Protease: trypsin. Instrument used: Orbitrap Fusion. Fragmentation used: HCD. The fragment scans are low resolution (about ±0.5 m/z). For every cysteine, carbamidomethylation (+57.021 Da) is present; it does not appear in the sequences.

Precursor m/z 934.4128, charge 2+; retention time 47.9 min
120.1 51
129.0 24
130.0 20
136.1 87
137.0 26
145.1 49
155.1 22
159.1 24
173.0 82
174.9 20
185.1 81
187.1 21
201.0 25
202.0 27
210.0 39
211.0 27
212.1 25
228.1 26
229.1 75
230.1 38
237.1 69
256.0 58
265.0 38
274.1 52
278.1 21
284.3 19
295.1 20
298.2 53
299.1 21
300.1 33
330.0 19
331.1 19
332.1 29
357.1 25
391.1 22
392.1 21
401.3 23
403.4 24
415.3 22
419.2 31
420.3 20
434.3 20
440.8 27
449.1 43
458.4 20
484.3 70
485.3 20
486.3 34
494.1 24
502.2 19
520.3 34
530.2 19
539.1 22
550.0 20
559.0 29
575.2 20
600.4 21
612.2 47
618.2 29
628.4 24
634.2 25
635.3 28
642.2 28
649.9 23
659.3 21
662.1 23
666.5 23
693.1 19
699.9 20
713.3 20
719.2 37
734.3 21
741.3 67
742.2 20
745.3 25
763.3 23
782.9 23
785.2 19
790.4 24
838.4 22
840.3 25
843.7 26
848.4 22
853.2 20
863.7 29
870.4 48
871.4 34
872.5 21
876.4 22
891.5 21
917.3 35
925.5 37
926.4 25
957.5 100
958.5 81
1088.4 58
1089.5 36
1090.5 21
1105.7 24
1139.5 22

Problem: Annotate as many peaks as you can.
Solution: {"y7": 957.5, "imm(Y)": 136.1, "b2": 173.0, "y1": 185.1, "y3": 484.3, "y5": 741.3, "b3-H2O": 256.0, "y8": 1088.4, "y2": 298.2, "b3": 274.1, "a2": 145.1, "y6": 870.4, "y4": 612.2, "precursor-H2O^2": 925.5, "y8 isotope": 1089.5, "y6 isotope": 871.4, "b4-H2O": 419.2, "imm(W)": 159.1, "b2-H2O": 155.1, "y13^2": 848.4, "y10^2": 659.3, "y5 isotope": 742.2, "y3 isotope": 485.3}

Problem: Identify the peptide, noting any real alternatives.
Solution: TATYNDNMSEEQWLR(+10.01)
Chance of being right: 0.99